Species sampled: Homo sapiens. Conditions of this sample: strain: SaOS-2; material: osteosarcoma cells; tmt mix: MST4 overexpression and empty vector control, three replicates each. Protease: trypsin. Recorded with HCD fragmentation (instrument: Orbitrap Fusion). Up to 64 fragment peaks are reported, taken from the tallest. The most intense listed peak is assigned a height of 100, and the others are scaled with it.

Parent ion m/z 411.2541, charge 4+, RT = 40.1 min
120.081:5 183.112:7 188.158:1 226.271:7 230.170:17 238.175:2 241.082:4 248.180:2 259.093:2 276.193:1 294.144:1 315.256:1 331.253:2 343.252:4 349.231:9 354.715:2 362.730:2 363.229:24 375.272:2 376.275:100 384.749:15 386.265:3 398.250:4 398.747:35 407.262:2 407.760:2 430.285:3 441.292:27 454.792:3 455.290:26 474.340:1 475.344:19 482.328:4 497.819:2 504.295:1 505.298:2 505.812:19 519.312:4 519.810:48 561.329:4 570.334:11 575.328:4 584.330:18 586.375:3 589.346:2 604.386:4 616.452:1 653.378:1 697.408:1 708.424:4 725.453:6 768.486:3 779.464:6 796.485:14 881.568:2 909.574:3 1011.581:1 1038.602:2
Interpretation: [+229.1629]-RLPEAIEEVK[+229.1629]
Confidence: 0.99
Also possible: -
Monoisotopic mass: 1640.9867 Da
Error: +0.4 ppm
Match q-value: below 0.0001
Protein: Glyoxylate reductase/hydroxypyruvate reductase (GRHPR, Q9UBQ7)
Position in protein: 125-134
Species: Homo sapiens
Neutral mass: 1640.987 Da
Residues whose order the peaks leave open: R1-E4
Peak identities: intact tag at 230.170; y2 2+ at 238.175; internal-EE-H2O at 241.082; internal-EE at 259.093; b4-NH3 2+ at 354.715; b4 2+ at 363.229; y1 at 376.275; b5 2+ at 398.747; b6 2+ at 455.290; y2 at 475.344; b2-NH3 at 482.328; b7 2+ at 519.810; b8-H2O 2+ at 575.328; b8 2+ at 584.330; y3-H2O at 586.375; y3 at 604.386; b4-NH3 at 708.424; b4 at 725.453; b5-NH3 at 779.464; b5 at 796.485; b6 at 909.574; b7 at 1038.602